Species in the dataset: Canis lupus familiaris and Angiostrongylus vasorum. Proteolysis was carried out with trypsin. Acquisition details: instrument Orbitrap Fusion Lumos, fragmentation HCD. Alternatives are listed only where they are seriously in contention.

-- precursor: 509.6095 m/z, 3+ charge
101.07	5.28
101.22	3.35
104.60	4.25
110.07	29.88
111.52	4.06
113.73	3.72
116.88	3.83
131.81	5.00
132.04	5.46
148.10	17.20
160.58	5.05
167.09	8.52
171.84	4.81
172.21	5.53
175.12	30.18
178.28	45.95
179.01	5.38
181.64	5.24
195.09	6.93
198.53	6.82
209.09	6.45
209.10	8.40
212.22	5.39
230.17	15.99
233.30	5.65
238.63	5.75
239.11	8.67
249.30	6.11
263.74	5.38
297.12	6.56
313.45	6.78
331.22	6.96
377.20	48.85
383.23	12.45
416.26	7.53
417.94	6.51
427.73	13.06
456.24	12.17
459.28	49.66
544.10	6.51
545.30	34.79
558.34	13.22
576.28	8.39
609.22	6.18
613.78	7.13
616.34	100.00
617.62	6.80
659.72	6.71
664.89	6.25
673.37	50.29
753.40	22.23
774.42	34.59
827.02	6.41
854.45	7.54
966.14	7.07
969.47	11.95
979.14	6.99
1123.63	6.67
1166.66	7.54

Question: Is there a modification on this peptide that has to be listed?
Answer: Yes. To be listed: a TMT 6/10/11-plex tag on the N-terminus and deamidation on N4.

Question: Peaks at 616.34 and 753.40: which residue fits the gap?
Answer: The step is 137.06; histidine (H) has residue mass 137.06 and matches it.

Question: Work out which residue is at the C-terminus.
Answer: R = arginine.

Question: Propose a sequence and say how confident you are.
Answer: [TMT6plex]-TQVN[Deamidated]THAEQLR [confident, 99%]

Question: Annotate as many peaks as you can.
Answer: y1 = 175.12, y3 = 416.26, y4 = 545.30, y5 = 616.34, y6 = 753.40, y6^2 = 377.20, y7 = 854.45, y7^2 = 427.73, y8 = 969.47, b1 = 331.22, b2 = 459.28, b3 = 558.34, b4 = 673.37, b5 = 774.42, b6^2 = 456.24, int. HA = 209.10, int. TH = 239.11, Q immonium = 101.07, H immonium = 110.07, intact tag = 230.17

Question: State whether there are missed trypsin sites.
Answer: No missed cleavages.